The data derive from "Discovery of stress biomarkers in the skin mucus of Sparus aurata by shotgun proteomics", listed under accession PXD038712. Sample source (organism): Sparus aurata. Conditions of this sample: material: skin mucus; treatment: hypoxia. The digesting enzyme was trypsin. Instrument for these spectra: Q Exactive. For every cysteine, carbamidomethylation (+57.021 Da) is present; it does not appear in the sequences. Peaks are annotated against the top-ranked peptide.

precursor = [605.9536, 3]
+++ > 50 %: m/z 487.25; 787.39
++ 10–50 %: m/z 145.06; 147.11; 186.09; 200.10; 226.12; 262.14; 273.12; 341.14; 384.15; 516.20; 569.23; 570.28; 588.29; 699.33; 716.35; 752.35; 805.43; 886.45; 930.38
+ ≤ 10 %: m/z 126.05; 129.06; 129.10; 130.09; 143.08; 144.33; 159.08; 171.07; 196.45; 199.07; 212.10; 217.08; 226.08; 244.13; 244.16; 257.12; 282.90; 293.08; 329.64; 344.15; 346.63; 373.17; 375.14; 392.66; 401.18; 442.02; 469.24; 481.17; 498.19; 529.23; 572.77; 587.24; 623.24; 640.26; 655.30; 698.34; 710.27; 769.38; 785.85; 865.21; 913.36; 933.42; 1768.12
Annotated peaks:
  147.11 y1+
  262.14 y2+
  487.25 y4+
  244.13 y4++
  588.29 y5+
  716.35 y6+
  787.39 y7+
  886.45 y8+
  217.08 b2+
  516.20 b5+
  587.24 b6+
  930.38 b10+
  129.10 y1-H2O+
  130.09 y1-NH3+
  373.17 y3-NH3+
  469.24 y4-H2O+
  570.28 y5-H2O+
  698.34 y6-H2O+
  699.33 y6-NH3+
  769.38 y7-H2O+
  199.07 b2-H2O+
  384.15 b4-H2O+
  498.19 b5-H2O+
  569.23 b6-H2O+
  640.26 b7-H2O+
  913.36 b10-NH3+
  143.08 AA internal
  145.06 SG internal
  159.08 AS internal
  186.09 GQ internal
  200.10 AQ internal
  226.12 PQ internal
  257.12 NAA internal
  273.12 SGQ internal
  341.14 PQD internal
  344.15 NAAS internal
Suggested sequence: ESGQNAASGQVAQTPQDK [confident, 99%]
Modifications: none; Theoretical neutral mass: 1814.8395 Da; Precursor mass error: -0.3 ppm; Intensity explained: 76%; Backbone bonds with an ion: 10 of 17; Protein: S100 calcium binding protein U (s100u, A0A671UU33); Position in protein: 88-105; Neutral mass: 1814.839 Da; Residues whose order the peaks leave open: E1-S2, G3-N5, A7-Q10, P15-Q16